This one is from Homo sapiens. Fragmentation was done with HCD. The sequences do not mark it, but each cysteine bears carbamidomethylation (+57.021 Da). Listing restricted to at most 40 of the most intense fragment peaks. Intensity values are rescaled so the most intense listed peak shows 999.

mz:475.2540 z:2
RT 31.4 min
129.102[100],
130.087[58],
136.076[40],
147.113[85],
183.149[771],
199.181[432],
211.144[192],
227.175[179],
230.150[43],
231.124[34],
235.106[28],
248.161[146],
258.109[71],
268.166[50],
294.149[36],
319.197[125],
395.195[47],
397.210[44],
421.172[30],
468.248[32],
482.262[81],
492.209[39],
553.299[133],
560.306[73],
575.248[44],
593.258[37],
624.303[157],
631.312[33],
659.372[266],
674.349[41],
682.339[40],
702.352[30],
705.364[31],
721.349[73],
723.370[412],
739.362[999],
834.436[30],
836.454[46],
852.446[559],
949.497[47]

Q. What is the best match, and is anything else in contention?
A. PLGEAYATK [0.99]

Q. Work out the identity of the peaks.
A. 739.362 is y7, 183.149 is a2, 852.446 is y8, 211.144 is b2, 248.161 is y2, 553.299 is y5, 319.197 is y3, 129.102 is y1-H2O, 147.113 is y1, 482.262 is y4, 721.349 is y7-H2O, 258.109 is internal-GEA, 130.087 is y1-NH3, 268.166 is b3, 949.497 is precursor, 397.210 is b4, 230.150 is y2-H2O, 674.349 is a7, 682.339 is y6, 136.076 is Y immonium, 631.312 is b6, 468.248 is b5, 834.436 is y8-H2O, 702.352 is b7, 421.172 is internal-GEAY, 235.106 is internal-AY

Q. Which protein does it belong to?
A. Haloacid dehalogenase-like hydrolase domain-containing protein 3 (HDHD3, Q9BSH5), residues 24 to 32.

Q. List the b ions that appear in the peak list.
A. b2, b3, b4, b5, b6 and b7.